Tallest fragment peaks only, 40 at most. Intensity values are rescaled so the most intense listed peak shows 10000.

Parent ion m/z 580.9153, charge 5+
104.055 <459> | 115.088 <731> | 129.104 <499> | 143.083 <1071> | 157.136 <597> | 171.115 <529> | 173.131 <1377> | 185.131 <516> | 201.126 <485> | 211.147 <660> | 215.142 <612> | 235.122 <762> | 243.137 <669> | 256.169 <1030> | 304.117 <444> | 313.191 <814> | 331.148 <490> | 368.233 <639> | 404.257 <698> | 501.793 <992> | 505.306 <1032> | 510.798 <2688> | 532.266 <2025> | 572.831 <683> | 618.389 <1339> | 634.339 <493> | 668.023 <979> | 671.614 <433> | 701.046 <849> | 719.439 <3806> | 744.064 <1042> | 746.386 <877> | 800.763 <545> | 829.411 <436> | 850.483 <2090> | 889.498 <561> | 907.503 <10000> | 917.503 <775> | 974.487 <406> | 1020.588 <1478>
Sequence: SLQATGLEVTGIRDVTPVPHN(deam)GC(cam)RPPK
Posterior probability: 80%
Observed mass: 2899.540 Da
Interpreted peaks:
171.115 → y3^2+
829.411 → y7
532.266 → y9^2+
634.339 → y17^3+
668.023 → y18^3+
701.046 → y19^3+
744.064 → y20^3+
800.763 → y22^3+
201.126 → b2
129.104 → y1-H2O
173.131 → a2

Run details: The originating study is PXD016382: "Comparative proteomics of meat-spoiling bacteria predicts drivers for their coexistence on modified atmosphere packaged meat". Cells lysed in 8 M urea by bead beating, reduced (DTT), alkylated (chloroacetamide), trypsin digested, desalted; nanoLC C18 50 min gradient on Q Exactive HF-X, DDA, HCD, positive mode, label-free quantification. Sample conditions: material: bacterial cells; medium: meat simulation medium; time: exponential growth phase. Digestion of the proteins employed trypsin. Precursors were fragmented using HCD; instrument: Q Exactive HF-X.